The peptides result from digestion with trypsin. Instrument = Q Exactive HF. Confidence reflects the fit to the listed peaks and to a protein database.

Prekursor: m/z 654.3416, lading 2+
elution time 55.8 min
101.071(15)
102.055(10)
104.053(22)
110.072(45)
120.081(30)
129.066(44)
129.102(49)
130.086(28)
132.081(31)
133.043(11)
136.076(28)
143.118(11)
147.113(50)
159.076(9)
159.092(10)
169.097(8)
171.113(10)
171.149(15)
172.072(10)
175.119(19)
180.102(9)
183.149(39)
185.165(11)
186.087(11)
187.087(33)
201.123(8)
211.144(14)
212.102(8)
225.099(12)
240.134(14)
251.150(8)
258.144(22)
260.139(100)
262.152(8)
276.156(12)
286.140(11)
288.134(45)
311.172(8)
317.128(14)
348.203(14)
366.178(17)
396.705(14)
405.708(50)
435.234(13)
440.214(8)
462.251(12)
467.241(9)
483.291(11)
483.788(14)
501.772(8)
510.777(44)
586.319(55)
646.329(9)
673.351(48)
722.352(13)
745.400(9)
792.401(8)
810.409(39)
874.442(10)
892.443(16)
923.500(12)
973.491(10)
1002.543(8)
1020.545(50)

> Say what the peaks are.
y1: 147.113
y2: 276.156
y5: 586.319
y6: 673.351
y7: 810.409
y7²⁺: 405.708
y8: 923.500
y8²⁺: 462.251
y9: 1020.545
y9²⁺: 510.777
b2: 288.134
y1-H2O: 129.102
y1-NH3: 130.086
y2-H2O: 258.144
y7-H2O: 792.401
y7-H2O²⁺: 396.705
y9-H2O: 1002.543
y9-H2O²⁺: 501.772
a2: 260.139
internal PL-CO: 183.149
internal PL: 211.144
internal PN: 212.102
internal HS: 225.099
internal LH: 251.150
internal PNV: 311.172
internal PLH: 348.203
internal PLHS: 435.234
internal PNVE: 440.214
internal PLHSPN: 646.329
imm(E): 102.055
imm(H): 110.072
imm(W): 159.092

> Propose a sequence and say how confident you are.
TWPLHSPNVEK
Confidence: 0.99
Alternative assignments: none close

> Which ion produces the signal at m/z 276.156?
m/z 276.156 corresponds to y2, i.e. the last 2 residues (EK), charge 1+.

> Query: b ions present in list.
b2.

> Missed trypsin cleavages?
Missed sites: 0.

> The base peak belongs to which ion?
Assignment for m/z 260.139: a2, i.e. the first 2 residues (TW), charge 1+, minus CO.